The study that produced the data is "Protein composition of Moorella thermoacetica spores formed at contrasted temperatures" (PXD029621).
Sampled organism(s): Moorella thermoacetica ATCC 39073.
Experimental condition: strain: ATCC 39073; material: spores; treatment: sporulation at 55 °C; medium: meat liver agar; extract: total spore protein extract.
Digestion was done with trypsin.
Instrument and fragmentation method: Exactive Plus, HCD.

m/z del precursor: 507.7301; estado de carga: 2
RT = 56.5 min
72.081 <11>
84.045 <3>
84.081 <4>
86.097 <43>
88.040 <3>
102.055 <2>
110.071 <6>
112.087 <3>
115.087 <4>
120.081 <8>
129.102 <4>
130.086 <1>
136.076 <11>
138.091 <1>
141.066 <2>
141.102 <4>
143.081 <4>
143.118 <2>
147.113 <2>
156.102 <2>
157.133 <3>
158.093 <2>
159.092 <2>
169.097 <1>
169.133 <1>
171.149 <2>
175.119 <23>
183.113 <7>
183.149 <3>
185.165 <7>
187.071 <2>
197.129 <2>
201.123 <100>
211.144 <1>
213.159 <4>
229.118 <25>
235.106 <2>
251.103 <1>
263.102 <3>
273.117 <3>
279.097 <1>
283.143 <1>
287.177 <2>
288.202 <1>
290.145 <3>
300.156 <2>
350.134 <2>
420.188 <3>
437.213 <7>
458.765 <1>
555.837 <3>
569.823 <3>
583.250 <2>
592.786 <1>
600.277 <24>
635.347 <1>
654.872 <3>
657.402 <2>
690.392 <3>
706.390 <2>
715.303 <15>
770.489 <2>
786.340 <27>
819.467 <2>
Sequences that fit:
  DLADYFDR (confidence 99%)
Modifications: none
Chemical formula: C45H63N11O16
Mass error: +0.2 ppm
Share of listed intensity explained: 74%
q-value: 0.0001
Order not fixed by the main ion series: D1-L2
Matched peaks: 175.119 y1+ +R; 290.145 y2+ +D; 437.213 y3+ +F; 600.277 y4+ +Y; 715.303 y5+ +D; 786.340 y6+ +A; 229.118 b2+ +DL; 300.156 b3+ +A; 158.093 y1-NH3+; 273.117 y2-NH3+; 420.188 y3-NH3+; 583.250 y4-NH3+; 88.040 a1+; 201.123 a2+; 187.071 internal AD; 235.106 internal FD-CO; 251.103 internal DY-CO; 263.102 internal FD; 279.097 internal DY; 350.134 internal ADY; 86.097 imm. L/I; 112.087 imm. R-NH3; 120.081 imm. F; 136.076 imm. Y